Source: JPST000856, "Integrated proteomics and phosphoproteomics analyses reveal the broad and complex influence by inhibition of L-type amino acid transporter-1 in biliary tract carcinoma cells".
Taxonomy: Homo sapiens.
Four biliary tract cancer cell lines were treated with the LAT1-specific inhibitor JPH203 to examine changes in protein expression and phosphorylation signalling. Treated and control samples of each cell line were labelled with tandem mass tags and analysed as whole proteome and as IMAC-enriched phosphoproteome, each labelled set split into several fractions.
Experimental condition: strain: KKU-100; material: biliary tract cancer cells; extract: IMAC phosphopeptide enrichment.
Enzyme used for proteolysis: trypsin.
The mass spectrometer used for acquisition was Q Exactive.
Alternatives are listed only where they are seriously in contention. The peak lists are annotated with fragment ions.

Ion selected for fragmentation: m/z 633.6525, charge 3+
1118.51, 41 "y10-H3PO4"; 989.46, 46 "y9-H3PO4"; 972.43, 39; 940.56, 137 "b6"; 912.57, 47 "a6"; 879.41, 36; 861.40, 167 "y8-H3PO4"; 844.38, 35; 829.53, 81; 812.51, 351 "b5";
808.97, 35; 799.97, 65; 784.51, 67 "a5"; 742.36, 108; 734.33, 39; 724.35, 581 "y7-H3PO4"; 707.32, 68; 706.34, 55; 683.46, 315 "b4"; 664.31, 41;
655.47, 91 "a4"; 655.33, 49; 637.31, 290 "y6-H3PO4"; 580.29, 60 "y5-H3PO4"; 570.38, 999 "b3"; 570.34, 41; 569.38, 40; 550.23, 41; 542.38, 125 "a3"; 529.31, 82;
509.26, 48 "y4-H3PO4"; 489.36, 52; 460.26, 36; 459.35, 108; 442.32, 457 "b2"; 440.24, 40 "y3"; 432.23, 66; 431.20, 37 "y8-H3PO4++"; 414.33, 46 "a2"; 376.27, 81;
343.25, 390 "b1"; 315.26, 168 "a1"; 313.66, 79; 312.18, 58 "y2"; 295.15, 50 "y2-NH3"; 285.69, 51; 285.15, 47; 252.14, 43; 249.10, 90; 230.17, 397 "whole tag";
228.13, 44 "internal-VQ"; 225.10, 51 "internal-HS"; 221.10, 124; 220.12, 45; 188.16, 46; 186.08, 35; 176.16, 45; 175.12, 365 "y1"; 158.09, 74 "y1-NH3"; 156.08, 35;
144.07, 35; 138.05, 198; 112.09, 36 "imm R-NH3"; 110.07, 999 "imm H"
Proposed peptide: [+229.1629]-IVQIEQHSGAS[+79.9663]QHR
Confidence: secure, 98%
Other contenders: none found
PTMs: a TMT 6/10/11-plex tag on the N-terminus and phosphorylation on S11
Precursor mass error: -0.3 ppm
Share of listed intensity explained: 76%